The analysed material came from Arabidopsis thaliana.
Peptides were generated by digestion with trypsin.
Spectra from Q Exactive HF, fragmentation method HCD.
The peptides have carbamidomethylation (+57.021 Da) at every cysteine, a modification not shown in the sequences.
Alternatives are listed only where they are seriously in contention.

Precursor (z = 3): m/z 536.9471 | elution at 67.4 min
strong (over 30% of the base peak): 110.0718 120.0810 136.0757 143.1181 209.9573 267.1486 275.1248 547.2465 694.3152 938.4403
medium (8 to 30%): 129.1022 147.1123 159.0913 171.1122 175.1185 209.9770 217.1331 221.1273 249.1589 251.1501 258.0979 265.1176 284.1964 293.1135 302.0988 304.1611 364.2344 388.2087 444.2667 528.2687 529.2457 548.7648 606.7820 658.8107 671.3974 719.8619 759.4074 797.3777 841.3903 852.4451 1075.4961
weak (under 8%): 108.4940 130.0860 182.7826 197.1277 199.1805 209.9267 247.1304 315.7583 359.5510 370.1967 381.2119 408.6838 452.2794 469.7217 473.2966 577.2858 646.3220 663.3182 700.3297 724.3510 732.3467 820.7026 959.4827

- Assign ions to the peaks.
  120.0810: imm(F)
938.4403: y8
143.1181: a2
694.3152: y6
110.0718: imm(H)
275.1248: HH internal
547.2465: y5
175.1185: y1
388.2087: LHH internal
251.1501: LH internal
265.1176: y5-H2O++
304.1611: y2
171.1122: b2
364.2344: ILH internal
606.7820: y10++
284.1964: b3
1075.4961: y9
719.8619: y12++
841.3903: y7
671.3974: b6
663.3182: y11++
469.7217: y8++
247.1304: HH-CO internal

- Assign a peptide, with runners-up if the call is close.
  GLILHHPFFGGEER
Conf.: 99%

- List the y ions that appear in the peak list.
  y1, y2, y5, y6, y7, y8, y9, y10, y11 and y12.

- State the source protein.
  Carboxylesterase 20 (CXE20, Q9LVB8), residues 193 to 206; the same sequence is also encoded elsewhere (other genes: 2).